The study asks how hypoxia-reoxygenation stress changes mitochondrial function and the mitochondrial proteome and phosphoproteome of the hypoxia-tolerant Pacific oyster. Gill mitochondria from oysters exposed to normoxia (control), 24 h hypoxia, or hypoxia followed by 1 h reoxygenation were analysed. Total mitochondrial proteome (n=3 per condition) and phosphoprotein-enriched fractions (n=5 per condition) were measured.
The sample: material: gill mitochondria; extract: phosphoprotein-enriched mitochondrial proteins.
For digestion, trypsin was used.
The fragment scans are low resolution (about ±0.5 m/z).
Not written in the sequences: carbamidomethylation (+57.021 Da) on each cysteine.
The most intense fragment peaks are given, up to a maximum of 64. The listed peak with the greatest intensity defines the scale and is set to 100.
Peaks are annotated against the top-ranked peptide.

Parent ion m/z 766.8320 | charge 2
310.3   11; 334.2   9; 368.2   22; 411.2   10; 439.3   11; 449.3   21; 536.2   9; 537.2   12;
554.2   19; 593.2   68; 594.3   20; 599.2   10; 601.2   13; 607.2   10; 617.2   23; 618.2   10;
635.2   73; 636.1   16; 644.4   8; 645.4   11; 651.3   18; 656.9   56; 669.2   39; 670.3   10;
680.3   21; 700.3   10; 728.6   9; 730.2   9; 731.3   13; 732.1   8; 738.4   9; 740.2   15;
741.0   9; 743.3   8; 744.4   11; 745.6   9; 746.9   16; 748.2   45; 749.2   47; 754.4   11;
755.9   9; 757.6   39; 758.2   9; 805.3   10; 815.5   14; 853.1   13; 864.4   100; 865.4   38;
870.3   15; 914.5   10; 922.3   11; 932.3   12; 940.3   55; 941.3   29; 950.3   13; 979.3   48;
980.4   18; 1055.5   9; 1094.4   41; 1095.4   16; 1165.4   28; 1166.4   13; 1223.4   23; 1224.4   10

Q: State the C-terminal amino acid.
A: K (lysine).

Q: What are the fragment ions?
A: {"593.2": "y5", "680.3": "y6", "864.4": "y8", "979.3": "y9", "1094.4": "y10", "1165.4": "y11", "656.9": "y12^2", "738.4": "y13^2", "368.2": "b3", "554.2": "b5", "669.2": "b6", "940.3": "b9", "1223.4": "b12", "536.2": "b5-H2O", "748.2": "b7-H2O", "922.3": "b9-H2O", "411.2": "a4", "439.3": "y3 or b4", "757.6": "parent-H2O^2", "594.3": "y5+i", "670.3": "b6+i", "865.4": "y8+i", "941.3": "b9+i", "980.4": "y9+i", "1095.4": "y10+i", "1166.4": "y11+i", "1224.4": "b12+i"}

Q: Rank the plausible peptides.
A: GYFADDPSSPGEYK (firm)